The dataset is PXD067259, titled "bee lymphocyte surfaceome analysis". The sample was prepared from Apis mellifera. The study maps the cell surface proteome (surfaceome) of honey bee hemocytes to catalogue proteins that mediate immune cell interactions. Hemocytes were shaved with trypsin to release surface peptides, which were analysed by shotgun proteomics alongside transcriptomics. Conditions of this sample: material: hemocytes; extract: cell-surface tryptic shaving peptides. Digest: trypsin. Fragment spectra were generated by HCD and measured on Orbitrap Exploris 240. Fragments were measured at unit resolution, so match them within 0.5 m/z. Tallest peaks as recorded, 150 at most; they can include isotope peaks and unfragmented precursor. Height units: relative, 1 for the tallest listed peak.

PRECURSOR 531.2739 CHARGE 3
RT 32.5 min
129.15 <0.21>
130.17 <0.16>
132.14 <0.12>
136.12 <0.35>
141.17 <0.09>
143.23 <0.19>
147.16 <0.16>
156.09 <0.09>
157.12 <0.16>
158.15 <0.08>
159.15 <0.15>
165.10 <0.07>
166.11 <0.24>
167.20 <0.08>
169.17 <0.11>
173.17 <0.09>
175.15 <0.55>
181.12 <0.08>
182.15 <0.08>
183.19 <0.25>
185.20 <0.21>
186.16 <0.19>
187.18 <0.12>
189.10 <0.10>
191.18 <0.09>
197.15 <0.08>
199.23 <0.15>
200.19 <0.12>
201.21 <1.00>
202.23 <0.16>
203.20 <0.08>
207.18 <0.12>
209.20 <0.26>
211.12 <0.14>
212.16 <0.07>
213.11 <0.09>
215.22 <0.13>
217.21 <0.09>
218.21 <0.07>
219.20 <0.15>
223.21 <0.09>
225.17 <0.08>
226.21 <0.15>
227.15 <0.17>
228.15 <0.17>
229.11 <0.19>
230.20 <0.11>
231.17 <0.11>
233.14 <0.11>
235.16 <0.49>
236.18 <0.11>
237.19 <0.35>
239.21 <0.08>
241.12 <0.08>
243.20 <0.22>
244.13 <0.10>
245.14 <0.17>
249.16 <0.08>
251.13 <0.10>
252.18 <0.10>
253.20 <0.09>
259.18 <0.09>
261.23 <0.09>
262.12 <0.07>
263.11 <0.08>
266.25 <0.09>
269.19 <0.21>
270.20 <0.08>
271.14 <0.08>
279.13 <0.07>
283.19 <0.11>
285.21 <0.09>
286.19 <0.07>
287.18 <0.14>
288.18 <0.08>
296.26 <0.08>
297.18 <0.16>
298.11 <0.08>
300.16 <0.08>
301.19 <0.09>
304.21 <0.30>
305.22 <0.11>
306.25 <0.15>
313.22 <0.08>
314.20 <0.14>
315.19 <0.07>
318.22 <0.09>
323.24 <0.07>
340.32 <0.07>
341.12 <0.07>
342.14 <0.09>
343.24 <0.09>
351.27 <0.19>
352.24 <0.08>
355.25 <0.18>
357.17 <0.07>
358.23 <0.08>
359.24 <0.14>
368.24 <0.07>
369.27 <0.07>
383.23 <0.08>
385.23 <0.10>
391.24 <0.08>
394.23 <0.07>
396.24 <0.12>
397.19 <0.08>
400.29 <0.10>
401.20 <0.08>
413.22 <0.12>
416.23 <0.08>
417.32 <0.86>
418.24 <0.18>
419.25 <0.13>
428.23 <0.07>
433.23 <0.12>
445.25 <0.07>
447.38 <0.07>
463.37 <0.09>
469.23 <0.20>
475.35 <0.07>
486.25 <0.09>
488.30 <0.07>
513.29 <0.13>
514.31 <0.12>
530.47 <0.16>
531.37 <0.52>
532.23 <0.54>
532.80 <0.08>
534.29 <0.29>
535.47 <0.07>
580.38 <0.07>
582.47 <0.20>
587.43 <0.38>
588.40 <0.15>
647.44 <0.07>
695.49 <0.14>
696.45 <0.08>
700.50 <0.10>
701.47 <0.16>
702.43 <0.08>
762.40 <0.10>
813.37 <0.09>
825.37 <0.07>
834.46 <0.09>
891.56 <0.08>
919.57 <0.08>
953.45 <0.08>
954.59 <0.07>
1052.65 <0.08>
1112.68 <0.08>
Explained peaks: y1 +R 175.15, y2 +E 304.21, y3 +I 417.32, y5 +GL 587.43, y6 +N 701.47, b2 +DL 229.11, b5 +PHA 534.29, b6 +L 647.44, b7 +D 762.40, y1-H2O 157.12, y2-NH3 287.18, y3-NH3 400.29, y4-NH3 513.29, b2-H2O 211.12, b4-H2O 445.25, a2 201.21, y3 13C 418.24, b5 13C 535.47, y6 13C 702.43
Sequence: DLPHALDENGLIER (99%)
Mods: none | Elemental formula: C68H110N20O24 | Error: -0.2 ppm | Cleavages seen: 9 of 13 | Source protein: ADP-ribosylation factor-like protein 8B-A (552448, A0A7M7RAD4) | Position in protein: 133-146 | Organism: Apis mellifera | Neutral mass: 1590.800 Da | Residues whose order the peaks leave open: D1-L2, P3-A5, G10-L11